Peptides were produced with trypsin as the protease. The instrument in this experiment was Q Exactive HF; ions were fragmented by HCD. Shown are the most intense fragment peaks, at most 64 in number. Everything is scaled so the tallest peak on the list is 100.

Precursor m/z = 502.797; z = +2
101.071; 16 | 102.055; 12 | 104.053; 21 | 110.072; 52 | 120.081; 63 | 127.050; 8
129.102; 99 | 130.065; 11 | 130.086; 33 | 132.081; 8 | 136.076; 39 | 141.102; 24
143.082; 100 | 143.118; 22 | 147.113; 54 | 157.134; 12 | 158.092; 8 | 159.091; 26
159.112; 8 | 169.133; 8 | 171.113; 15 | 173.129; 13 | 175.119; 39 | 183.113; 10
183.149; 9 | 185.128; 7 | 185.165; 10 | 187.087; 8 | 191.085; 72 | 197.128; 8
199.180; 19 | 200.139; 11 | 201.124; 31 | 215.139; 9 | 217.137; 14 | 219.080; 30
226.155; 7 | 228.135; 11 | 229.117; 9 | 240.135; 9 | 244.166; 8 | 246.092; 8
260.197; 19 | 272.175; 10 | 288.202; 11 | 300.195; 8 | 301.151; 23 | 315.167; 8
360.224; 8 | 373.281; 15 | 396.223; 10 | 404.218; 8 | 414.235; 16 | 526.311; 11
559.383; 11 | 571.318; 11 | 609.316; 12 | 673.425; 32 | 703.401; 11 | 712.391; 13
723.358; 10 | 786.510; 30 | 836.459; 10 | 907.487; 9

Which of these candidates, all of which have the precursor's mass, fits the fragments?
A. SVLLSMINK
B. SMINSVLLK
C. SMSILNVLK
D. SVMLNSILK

SMINSVLLK, labeled B. In terms of matched b and y ions, the counts are 2 for A, 7 for B, 4 for C and 3 for D.

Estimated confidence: 99%
Assigned peaks: y1 (147.113) | y2 (260.197) | y3 (373.281) | y5 (559.383) | y6 (673.425) | y7 (786.510) | b2 (219.080) | y1-H2O (129.102) | y1-NH3 (130.086) | a2 (191.085) | int. SVL (300.195) | int. NSV (301.151) | int. INS (315.167) | int. INSV (414.235) | imm M (104.053)